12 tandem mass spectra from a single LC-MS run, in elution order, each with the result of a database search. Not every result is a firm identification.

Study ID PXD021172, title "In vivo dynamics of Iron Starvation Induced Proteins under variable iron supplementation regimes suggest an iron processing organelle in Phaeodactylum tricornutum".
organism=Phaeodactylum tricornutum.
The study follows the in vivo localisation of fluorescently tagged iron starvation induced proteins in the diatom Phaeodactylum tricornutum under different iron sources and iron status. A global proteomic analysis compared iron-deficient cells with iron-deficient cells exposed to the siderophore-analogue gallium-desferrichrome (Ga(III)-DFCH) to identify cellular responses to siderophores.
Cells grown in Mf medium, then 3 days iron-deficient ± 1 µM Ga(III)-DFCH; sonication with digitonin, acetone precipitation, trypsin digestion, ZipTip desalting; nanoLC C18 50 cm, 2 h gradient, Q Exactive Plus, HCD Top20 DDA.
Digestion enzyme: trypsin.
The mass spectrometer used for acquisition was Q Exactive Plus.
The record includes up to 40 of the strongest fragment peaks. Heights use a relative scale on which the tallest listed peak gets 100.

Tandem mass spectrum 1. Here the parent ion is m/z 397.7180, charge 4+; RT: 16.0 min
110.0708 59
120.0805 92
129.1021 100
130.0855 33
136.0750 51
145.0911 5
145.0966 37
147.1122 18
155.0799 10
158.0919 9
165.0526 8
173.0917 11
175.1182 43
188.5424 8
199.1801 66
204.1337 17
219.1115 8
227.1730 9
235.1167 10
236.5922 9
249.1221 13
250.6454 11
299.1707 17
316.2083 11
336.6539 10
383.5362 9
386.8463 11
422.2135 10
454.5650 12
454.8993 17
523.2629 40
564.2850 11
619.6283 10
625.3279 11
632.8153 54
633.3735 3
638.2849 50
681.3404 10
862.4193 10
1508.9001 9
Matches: {"LIPHRPHVDGYQR": "firm, 99%"}
Chemical formula: C71H110N24O18 | Calculated mass: 1586.8430 Da | Residues whose order the peaks leave open: R5-V8, G10-Q12
Annotated peaks:
- imm H, 110.0708
- imm Y, 136.0750
- y1-NH3, 158.0919
- y1, 175.1182
- a2, 199.1801
- b2, 227.1730
- int PH, 235.1167
- y10+++, 422.2135
- y11+++, 454.5650
- y11+++ 13C, 454.8993
- y4, 523.2629
- y9++, 564.2850
- int PHRPH, 625.3279
- y10++, 632.8153
- y5, 638.2849
- y11++, 681.3404

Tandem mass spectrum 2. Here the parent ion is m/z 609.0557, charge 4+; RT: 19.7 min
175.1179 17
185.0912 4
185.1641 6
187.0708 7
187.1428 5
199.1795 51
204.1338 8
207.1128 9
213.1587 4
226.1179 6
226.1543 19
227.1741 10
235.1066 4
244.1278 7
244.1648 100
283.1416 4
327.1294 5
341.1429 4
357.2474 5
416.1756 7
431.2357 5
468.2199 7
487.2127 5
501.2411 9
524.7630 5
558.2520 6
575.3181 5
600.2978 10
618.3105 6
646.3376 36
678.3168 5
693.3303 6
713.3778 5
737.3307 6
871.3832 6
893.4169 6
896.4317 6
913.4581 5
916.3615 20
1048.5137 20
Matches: {"LLGDKDAAENDPSKDQHNQIPK": "good, 90%"}
Chemical formula: C102H165N31O38 | Calculated mass: 2432.1932 Da | Residues whose order the peaks leave open: G3-D6, A8-E9, N10-D11, P12-Q19, P21-K22
Annotated peaks:
- int PS, 185.0912
- int DA, 187.0708
- a2, 199.1795
- y2-H2O, 226.1543
- b2, 227.1741
- int DK, 244.1278
- y2, 244.1648
- int NDP, 327.1294
- y3, 357.2474
- int GDKD, 416.1756
- y11++, 646.3376
- int PSKDQH, 693.3303
- b7, 713.3778
- y16++, 896.4317
- b9, 913.4581

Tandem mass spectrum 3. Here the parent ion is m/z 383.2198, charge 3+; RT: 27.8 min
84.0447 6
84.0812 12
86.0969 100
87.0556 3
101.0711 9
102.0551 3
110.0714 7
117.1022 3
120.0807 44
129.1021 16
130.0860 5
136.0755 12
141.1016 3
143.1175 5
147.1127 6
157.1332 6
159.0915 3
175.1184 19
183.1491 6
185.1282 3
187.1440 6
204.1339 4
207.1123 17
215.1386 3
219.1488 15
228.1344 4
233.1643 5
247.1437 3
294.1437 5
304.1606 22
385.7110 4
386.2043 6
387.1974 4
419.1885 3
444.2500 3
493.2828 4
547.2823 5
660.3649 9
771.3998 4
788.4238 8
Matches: {"IFVQLKDER": "firm, 99%"}
Chemical formula: C52H86N14O15 | Calculated mass: 1146.6397 Da | Residues whose order the peaks leave open: I1-F2
Annotated peaks:
- imm E-H2O, 84.0447
- imm K-NH3, 84.0812
- imm L/I, 86.0969
- imm Q, 101.0711
- imm E, 102.0551
- imm F, 120.0807
- y1, 175.1184
- int FV-CO, 219.1488
- int VQ, 228.1344
- a2, 233.1643
- int FV, 247.1437
- y2, 304.1606
- y6-H2O++, 385.7110
- y6-NH3++, 386.2043
- y3, 419.1885
- y7++, 444.2500
- y4, 547.2823
- y5, 660.3649
- y6-NH3, 771.3998
- y6, 788.4238

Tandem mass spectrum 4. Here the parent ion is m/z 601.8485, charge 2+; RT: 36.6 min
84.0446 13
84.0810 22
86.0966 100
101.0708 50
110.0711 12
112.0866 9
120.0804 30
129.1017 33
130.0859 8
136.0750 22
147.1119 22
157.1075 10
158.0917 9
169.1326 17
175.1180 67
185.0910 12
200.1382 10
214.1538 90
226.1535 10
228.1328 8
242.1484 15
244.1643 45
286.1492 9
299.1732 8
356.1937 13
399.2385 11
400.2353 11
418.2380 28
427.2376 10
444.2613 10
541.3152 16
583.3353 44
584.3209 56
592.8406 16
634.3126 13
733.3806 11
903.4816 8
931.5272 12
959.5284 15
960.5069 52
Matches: {"RPTLSLFGSPK": "tentative, 60%"}
Annotated peaks:
- imm K-NH3, 84.0810
- imm L/I, 86.0966
- imm R-NH3, 112.0866
- imm F, 120.0804
- y1-H2O, 129.1017
- y1-NH3, 130.0859
- y1, 147.1119
- y2-H2O, 226.1535
- y2, 244.1643
- b7-H2O++, 399.2385
- precursor-H2O++, 592.8406
- y9-H2O, 931.5272
- b9, 959.5284

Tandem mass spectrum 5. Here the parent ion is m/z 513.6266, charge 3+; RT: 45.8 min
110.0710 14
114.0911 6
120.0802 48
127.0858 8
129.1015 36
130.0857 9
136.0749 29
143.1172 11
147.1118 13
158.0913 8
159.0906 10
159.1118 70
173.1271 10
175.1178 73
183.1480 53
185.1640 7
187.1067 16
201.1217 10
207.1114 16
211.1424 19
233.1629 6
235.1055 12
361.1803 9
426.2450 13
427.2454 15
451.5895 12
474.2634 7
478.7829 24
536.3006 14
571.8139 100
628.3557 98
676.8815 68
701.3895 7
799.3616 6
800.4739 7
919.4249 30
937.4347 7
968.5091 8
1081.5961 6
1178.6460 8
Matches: {"SVPLADRVNLLADR": "firm, 99%"}
Chemical formula: C66H115N21O21 | Calculated mass: 1537.8576 Da | Residues whose order the peaks leave open: S1-V2, R7-V8, N9-L10, A12-D13
Annotated peaks:
- y1-NH3, 158.0913
- a2, 159.1118
- y1, 175.1178
- int PL-CO, 183.1480
- b2, 187.1067
- int PL, 211.1424
- y3, 361.1803
- y12+++, 451.5895
- y4, 474.2634
- y8++, 478.7829
- y9++, 536.3006
- y10++, 571.8139
- y11++, 628.3557
- y12++, 676.8815
- y6, 701.3895

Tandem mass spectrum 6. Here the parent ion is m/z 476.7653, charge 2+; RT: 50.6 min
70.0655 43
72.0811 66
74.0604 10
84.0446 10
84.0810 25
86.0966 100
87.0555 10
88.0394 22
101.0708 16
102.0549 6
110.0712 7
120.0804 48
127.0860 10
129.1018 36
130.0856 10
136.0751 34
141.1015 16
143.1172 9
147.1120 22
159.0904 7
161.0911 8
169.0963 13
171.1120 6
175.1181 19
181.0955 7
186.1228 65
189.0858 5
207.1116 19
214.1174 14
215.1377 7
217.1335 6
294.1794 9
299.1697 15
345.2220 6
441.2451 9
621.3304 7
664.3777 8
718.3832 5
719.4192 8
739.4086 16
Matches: {"NVGLQFFK": "firm, 98%"}
Chemical formula: C46H69N11O11 | Calculated mass: 951.5178 Da | Residues whose order the peaks leave open: N1-V2, G3-Q5
Annotated peaks:
- imm V, 72.0811
- imm Q-NH3, 84.0446
- imm K-NH3, 84.0810
- imm L/I, 86.0966
- a1, 87.0555
- imm Q, 101.0708
- imm F, 120.0804
- y1-H2O, 129.1018
- y1-NH3, 130.0856
- int GL-CO, 143.1172
- y1, 147.1120
- int GL, 171.1120
- a2, 186.1228
- b2, 214.1174
- y2, 294.1794
- int GLQ, 299.1697
- y3, 441.2451
- y6, 739.4086

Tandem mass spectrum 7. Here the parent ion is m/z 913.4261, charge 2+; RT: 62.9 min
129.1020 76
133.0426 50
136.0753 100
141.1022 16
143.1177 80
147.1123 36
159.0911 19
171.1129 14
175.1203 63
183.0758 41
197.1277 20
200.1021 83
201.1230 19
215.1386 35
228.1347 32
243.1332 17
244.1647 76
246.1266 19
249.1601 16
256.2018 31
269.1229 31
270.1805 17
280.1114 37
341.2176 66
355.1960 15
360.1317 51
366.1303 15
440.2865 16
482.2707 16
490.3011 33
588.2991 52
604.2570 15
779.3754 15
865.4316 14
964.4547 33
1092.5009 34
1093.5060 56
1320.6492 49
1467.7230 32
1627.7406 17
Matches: {"AQC(cam)FGGLFDEISQEPK": "good, 90%"}
Chemical formula: C80H120N20O27S | Calculated mass: 1824.8352 Da | Residues whose order the peaks leave open: A1-Q2, F4-I11, S12-E14
Annotated peaks:
- y1-H2O, 129.1020
- imm C(cam), 133.0426
- y1, 147.1123
- b2-NH3, 183.0758
- b2, 200.1021
- int GGL, 228.1347
- y2, 244.1647
- y3-H2O, 355.1960
- b3, 360.1317
- y5, 588.2991

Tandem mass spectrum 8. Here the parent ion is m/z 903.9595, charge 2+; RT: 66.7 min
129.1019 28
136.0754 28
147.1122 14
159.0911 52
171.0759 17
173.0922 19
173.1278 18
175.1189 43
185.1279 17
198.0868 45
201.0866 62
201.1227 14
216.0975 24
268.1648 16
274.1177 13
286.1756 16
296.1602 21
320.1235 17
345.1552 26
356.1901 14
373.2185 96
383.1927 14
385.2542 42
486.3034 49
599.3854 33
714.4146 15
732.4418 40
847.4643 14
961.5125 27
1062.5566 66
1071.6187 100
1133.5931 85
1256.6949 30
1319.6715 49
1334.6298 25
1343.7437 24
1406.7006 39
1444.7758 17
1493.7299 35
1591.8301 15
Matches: {"EALSSWATNDFVLPTR": "firm, 99%"}
Chemical formula: C81H123N21O26 | Calculated mass: 1805.8948 Da | Residues whose order the peaks leave open: E1-A2, F11-V12, P14-T15
Annotated peaks:
- imm W, 159.0911
- a2, 173.0922
- int LS-CO, 173.1278
- y1, 175.1189
- int AL, 185.1279
- int TN-H2O, 198.0868
- b2, 201.0866
- int LS, 201.1227
- int TN, 216.0975
- int SW, 274.1177
- a3, 286.1756
- b3-H2O, 296.1602
- int SWA, 345.1552
- y3-NH3, 356.1901
- y3, 373.2185
- b4-H2O, 383.1927
- y4, 486.3034
- y6, 732.4418
- y7, 847.4643
- y8, 961.5125
- y9, 1062.5566
- y10, 1133.5931
- y11, 1319.6715
- y12, 1406.7006
- y13, 1493.7299

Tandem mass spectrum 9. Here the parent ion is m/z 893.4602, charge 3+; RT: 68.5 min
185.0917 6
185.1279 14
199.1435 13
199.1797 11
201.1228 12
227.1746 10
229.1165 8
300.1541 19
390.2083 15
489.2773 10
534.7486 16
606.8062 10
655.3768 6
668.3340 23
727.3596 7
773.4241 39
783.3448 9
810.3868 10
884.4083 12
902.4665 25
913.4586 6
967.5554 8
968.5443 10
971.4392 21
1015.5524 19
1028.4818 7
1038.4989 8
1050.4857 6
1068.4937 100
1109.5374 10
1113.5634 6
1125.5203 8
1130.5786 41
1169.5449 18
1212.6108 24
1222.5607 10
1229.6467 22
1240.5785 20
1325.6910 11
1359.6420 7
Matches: {"LLEPIKEANPDVSYADIFQMASAR": "good, 90%"}
Chemical formula: C119H188N30O38S | Calculated mass: 2677.3422 Da | Residues whose order the peaks leave open: E3-V12, S13-Y14, D16-I17, F18-R24
Annotated peaks:
- a2, 199.1797
- b2, 227.1746
- y7, 810.3868
- y16-NH3++, 884.4083
- y9, 1038.4989
- y10, 1109.5374
- y12, 1359.6420

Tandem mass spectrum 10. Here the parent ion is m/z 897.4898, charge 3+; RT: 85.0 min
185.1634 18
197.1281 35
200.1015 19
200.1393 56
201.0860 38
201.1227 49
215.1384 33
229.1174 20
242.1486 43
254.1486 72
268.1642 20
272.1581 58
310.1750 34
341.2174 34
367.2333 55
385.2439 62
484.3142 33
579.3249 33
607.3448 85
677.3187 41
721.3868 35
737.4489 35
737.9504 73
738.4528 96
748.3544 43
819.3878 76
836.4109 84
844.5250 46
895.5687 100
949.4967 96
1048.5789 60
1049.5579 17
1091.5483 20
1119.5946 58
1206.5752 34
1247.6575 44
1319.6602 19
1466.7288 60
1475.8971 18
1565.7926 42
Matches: {"AVTLVSNSIGTISSLQAVLDNPSLYK": "good, 90%"}
Chemical formula: C119H200N30O40 | Calculated mass: 2689.4538 Da | Residues whose order the peaks leave open: A1-T3, S6-L15, P22-L24, Y25-K26
Annotated peaks:
- int TL-H2O, 197.1281
- int QA, 200.1015
- int VT, 201.1227
- int TL, 215.1384
- int LD, 229.1174
- int LQ, 242.1486
- b3-H2O, 254.1486
- b3, 272.1581
- y2, 310.1750
- b4-H2O, 367.2333
- b4, 385.2439
- b5, 484.3142
- y5, 607.3448
- y6, 721.3868
- y7-NH3, 819.3878
- y7, 836.4109
- y8, 949.4967
- y9, 1048.5789
- y10, 1119.5946
- y11, 1247.6575

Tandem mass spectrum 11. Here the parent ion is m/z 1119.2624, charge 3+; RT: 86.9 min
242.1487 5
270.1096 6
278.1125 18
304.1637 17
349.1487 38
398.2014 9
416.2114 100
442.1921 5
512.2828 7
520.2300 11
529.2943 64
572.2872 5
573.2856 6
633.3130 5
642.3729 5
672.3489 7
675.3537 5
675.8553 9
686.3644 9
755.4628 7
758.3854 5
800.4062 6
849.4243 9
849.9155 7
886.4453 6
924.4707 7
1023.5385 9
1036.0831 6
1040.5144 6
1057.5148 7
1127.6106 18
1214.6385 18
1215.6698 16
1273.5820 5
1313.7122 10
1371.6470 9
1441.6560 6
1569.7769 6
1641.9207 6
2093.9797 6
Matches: {"NYAPPTLQTASQVSGTVVEVVSGDTVLILPDGK": "good, 90%"}
Chemical formula: C148H243N37O51 | Calculated mass: 3354.7559 Da | Residues whose order the peaks leave open: N1-Y2, P4-A10, S11-V20, G23-V26, P30-K33
Annotated peaks:
- int LQ, 242.1487
- b2, 278.1125
- b3, 349.1487
- y4-H2O, 398.2014
- y4, 416.2114
- y5, 529.2943
- y6, 642.3729
- y7, 755.4628
- b10-NH3, 1040.5144
- b10, 1057.5148
- y11, 1127.6106
- y12, 1214.6385
- y13, 1313.7122
- b14-NH3, 1441.6560

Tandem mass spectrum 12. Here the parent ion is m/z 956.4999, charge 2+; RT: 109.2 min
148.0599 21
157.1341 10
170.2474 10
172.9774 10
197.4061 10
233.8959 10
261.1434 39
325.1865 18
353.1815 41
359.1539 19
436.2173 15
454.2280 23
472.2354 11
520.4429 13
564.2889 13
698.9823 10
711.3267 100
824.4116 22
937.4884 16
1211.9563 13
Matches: {"(pyro)-QAAVTQELLEIVSGASALE": "good, 90%"}
Chemical formula: C83H138N20O31 | Calculated mass: 1910.9837 Da | Residues whose order the peaks leave open: Q1-V4, Q6-E7, E10-A17
Annotated peaks:
- y1, 148.0599
- y2, 261.1434
- a4, 325.1865
- b4, 353.1815
- int TQE, 359.1539
- b5-H2O, 436.2173
- b5, 454.2280
- y5-H2O, 472.2354
- b7, 711.3267
- b8, 824.4116
- b9, 937.4884